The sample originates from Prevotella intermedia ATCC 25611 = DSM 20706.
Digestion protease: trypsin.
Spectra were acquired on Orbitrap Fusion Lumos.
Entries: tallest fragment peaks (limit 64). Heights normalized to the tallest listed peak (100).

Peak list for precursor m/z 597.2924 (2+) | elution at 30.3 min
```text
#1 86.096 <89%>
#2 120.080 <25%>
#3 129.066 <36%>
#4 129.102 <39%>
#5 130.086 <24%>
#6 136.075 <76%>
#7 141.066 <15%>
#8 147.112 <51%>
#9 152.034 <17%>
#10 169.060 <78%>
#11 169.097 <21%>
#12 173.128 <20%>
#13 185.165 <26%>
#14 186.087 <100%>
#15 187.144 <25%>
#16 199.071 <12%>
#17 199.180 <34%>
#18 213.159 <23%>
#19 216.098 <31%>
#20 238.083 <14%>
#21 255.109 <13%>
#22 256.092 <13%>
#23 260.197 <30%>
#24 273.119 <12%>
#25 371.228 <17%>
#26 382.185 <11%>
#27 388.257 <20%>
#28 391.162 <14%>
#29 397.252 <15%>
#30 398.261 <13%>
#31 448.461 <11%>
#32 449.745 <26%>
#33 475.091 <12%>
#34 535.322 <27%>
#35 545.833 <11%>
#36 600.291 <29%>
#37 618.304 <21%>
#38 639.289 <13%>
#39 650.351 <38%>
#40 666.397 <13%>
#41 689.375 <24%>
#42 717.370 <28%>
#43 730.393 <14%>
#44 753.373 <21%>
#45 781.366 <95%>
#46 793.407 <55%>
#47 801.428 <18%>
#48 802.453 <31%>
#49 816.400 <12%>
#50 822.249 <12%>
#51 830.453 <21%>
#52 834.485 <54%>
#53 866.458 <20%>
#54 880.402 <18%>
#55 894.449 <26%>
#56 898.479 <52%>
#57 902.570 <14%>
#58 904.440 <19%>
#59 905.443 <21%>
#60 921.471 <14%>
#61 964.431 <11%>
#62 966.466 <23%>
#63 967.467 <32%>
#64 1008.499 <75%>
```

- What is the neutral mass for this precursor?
  1192.570 Da, calculated as (m/z − 1.00728) × 2.

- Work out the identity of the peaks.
  - 147.112: y1
- 618.304: y5
- 894.449: y7
- 1008.499: y8
- 186.087: b2
- 689.375: b6
- 129.102: y1-18
- 130.086: y1-17
- 600.291: y5-18
- 169.060: b2-17
- 86.096: imm. L/I
- 136.075: imm. Y

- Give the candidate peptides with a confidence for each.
  QGNYIIDENK [very likely, 95%]

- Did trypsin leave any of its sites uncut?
  No site was missed.